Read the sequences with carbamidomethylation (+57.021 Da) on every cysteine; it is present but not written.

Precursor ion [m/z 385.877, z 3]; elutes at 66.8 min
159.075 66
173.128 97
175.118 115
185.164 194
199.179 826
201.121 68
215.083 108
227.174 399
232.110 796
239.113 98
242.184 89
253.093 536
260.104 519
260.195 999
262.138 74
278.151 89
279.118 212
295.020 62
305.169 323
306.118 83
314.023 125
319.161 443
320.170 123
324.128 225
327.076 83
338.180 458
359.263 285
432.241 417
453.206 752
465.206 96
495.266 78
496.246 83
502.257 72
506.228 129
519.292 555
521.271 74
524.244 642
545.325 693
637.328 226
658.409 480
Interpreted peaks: 260.195 = y2; 359.263 = y3; 519.292 = y4; 201.121 = b2; 338.180 = b3; 453.206 = b4; 524.244 = b5; 637.328 = b6; 242.184 = y2-H2O; 320.170 = b3-H2O; 506.228 = b5-H2O; 496.246 = b9-H2O²⁺; 173.128 = a2; 324.128 = int(HDA)
Assignment: SLHDALCVLK - firm, 99%
Bond coverage: 7 of 9
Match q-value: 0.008
Measured neutral mass: 1154.609 Da
Order not fixed by the main ion series: S1-L2, L9-K10

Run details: Digest: trypsin. Acquisition was done on Q Exactive.